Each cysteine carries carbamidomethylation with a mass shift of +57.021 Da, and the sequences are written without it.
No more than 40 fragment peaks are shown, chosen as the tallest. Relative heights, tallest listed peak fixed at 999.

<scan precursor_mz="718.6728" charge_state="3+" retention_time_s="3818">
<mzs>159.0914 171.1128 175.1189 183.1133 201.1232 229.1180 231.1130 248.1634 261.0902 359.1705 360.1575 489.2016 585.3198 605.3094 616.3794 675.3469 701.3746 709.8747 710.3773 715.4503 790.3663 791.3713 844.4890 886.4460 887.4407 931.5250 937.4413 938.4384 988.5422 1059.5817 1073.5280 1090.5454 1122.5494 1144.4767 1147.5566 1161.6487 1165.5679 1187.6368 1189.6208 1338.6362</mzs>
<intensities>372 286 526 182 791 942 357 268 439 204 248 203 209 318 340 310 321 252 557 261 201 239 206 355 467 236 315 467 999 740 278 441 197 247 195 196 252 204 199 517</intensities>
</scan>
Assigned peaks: imm(W) at 159.0914; a2+ at 201.1232; b2+ at 229.1180; b3+ at 360.1575; b4+ at 489.2016; y9+ at 1122.5494; y11+ at 1338.6362
Ranking:
#1 VEMEVEVSEDDANVKWFK (0.90)
PTMs: none
Calculated monoisotopic mass: 2152.9987 Da
Bond coverage: 5 of 17
Measured neutral mass: 2152.997 Da
Stretches of unproven order: V1-E2, V5-V7, S8-E9, D10-K18

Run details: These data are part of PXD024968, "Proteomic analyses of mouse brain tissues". In terms of species, the sample is from Mus musculus. Tissue proteins run briefly into an SDS-PAGE gel, single band excised, trypsin digested; label-free shotgun LC-MS/MS on a Q Exactive HF; Mascot search against mouse SwissProt. The digestion used trypsin. Acquisition: HCD on Q Exactive HF.